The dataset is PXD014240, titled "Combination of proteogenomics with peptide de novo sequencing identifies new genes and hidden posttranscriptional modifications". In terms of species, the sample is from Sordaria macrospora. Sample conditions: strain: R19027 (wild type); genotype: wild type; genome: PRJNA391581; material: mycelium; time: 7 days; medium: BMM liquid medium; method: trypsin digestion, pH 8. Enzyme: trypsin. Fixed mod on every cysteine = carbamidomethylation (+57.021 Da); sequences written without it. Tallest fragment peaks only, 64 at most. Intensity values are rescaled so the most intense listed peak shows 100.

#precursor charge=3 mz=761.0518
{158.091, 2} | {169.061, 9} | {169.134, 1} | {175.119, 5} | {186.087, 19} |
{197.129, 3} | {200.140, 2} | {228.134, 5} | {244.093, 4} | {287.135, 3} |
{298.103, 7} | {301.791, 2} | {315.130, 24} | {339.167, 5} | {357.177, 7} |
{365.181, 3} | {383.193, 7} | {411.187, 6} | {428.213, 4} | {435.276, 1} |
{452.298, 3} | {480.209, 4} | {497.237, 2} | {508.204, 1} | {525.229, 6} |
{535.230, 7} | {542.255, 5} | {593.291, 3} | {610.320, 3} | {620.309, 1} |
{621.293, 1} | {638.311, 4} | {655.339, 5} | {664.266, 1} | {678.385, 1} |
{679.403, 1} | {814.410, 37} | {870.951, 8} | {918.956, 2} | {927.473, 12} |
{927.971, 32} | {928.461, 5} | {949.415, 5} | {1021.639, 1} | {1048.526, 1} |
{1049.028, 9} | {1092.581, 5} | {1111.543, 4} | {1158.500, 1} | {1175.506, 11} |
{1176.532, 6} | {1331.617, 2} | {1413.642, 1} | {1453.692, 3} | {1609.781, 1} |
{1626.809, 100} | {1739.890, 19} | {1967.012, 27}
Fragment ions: 158.091 a2, 169.061 b2-NH3, 169.134 int(PV-CO), 175.119 y1, 186.087 b2, 197.129 int(PV), 200.140 int(LN-CO), 228.134 int(LN), 244.093 int(NE), 287.135 a3, 298.103 b3-NH3, 315.130 b3, 339.167 int(NEL-H2O), 357.177 int(NEL), 411.187 b4-NH3, 428.213 b4, 452.298 int(PVVR), 525.229 b5-NH3, 535.230 y4, 542.255 b5, 638.311 b6-NH3, 655.339 b6, 664.266 y5, 918.956 y15-NH3++, 927.473 y15++, 949.415 y7, 1048.526 y17++, 1158.500 y9-NH3, 1175.506 y9, 1331.617 y10, 1413.642 y11-NH3, 1609.781 y13-NH3, 1626.809 y13, 1739.890 y14, 1967.012 y16
Likeliest peptide: ANELNIPVVRPEWVEACER
P(correct): 99%
Theoretical neutral mass: 2280.1321 Da; Intensity explained: 70%; Bonds covered: 11 of 18; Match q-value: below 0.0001; From protein: Chitin biosynthesis protein CHS5 (SMACR_05204, A0A8S8ZQU9)